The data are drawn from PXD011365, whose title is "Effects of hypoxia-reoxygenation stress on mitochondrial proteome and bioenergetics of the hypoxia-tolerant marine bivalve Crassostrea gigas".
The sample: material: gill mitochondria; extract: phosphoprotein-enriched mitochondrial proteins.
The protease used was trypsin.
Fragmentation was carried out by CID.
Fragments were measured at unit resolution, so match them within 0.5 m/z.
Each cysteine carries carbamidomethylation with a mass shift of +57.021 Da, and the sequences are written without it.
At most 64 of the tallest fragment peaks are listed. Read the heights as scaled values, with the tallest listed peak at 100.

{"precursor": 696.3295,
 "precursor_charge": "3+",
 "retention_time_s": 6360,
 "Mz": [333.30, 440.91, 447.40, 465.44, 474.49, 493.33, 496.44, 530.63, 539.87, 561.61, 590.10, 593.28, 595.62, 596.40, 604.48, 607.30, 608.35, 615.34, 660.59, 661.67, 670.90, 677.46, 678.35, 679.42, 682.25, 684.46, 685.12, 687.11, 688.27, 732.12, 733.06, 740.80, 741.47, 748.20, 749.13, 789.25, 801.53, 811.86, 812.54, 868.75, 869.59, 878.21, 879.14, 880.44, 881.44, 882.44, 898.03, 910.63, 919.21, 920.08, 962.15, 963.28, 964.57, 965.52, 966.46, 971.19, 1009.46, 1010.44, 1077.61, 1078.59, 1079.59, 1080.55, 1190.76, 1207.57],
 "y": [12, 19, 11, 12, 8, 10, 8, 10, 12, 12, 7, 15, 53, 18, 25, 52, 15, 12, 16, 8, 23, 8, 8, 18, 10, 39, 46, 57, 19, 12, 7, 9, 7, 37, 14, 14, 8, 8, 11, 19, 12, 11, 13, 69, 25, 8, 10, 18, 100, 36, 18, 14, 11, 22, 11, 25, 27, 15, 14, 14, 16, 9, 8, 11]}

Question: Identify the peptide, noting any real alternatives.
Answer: SYTLKPGSMIEWSNCWK
Probability correct: 99%
Other contenders: n/a

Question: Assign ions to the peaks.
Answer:
919.21,y15++
880.44,y6
595.62,b11-H2O++
607.30,y4
748.20,y12++
1009.46,y7
971.19,b16++
881.44,y6 isotope
604.48,b11++
670.90,y10++
965.52,b9
868.75,y14++
440.91,y6++
962.15,b16-H2O++
608.35,y4 isotope
593.28,b5
1010.44,y7 isotope
1078.59,b10
539.87,b10++
465.44,b4
333.30,y2
732.12,b13-H2O++
1207.57,b11
878.21,b15++
966.46,b9 isotope
493.33,y3
740.80,b13++
1190.76,b11-NH3
677.46,y5-NH3
474.49,b9-H2O++
811.86,y13++

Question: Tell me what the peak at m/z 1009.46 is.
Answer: That's y7 at m/z 1009.46, in other words the last 7 residues (EWSNCWK), charge 1+.

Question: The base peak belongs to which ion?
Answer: The annotation at m/z 919.21 is y15++, which stands for the last 15 residues (TLKPGSMIEWSNCWK), charge 2+.

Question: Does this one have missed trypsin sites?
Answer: None.